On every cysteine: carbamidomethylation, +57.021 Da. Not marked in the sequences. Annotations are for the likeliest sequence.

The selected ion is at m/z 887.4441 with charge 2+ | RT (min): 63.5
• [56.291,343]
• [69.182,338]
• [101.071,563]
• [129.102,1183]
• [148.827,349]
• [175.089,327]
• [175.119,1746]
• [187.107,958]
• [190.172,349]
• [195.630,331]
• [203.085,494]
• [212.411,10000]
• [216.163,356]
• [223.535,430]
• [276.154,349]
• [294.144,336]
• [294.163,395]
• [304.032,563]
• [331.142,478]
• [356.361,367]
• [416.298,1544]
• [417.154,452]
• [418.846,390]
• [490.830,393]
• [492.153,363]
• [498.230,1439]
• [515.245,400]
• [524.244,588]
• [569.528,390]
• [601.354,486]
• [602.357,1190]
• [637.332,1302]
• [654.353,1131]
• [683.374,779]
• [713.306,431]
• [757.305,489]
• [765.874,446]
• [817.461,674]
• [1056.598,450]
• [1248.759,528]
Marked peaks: 175.119 y1 +R; 416.298 y3 +LK; 602.357 y5 +AD; 1056.598 y9; 203.085 b2 +AM; 331.142 b3 +Q; 757.305 b8-H2O; 175.089 a2; 101.071 immonium Q
Best hit: AMQCGAVGFHLADLKR (good)
Modifications: only the fixed ones
Elemental formula: C76H124N24O21S2
Calculated mass: 1772.8814 Da
Matched intensity: 21%
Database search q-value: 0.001
Precursor neutral mass: 1772.874 Da

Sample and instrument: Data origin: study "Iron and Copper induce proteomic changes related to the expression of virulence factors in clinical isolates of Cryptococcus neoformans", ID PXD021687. Species sampled: Cryptococcus neoformans VNI. Experimental condition: strain: clinical isolate 2807 (VNI); material: cytoplasmic protein extract of yeast cells; medium: minimal medium. Enzymatic digestion was performed using trypsin. Analysis was carried out on Q Exactive HF.